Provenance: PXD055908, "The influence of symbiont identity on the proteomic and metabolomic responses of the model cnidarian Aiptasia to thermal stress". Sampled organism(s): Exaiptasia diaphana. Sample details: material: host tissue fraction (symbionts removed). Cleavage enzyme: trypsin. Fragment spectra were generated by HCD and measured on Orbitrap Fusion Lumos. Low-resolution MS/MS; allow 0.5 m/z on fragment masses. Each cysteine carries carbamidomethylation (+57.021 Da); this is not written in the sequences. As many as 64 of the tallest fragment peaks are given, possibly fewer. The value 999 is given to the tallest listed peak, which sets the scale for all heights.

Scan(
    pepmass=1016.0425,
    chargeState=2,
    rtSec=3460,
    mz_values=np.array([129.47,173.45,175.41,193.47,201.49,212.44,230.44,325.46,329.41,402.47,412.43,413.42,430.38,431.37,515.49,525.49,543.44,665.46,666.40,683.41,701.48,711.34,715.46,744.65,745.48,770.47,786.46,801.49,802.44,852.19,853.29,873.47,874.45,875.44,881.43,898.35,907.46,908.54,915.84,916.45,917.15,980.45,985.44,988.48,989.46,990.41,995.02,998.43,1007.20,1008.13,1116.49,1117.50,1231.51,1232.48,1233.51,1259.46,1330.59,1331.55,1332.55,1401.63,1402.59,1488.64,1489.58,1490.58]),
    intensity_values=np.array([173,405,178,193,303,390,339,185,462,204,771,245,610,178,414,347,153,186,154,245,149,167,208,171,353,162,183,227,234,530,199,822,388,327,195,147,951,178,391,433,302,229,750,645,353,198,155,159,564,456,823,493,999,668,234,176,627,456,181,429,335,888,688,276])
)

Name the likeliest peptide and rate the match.
TVQTISAVDKDSAAELGGLR (very strong)

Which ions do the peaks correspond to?
y_4 402.47; y_5 515.49; y_7 715.46; y_8 786.46; y_9 873.47; y_10 988.48; y_11 1116.49; y_12 1231.51; y_13 1330.59; y_14 1401.63; y_15 1488.64; y_16^2+ 801.49; y_17^2+ 852.19; y_18^2+ 916.45; b_4 430.38; b_5 543.44; b_7-H2O 683.41; b_9-NH3 898.35; b_7 or y_14^2+ 701.48; precursor-H2O^2+ 1007.20; b_4 13C 431.37; y_9 13C 874.45; y_10 13C 989.46; y_11 13C 1117.50; y_12 13C 1232.48; y_13 13C 1331.55; y_14 13C 1402.59; y_15 13C 1489.58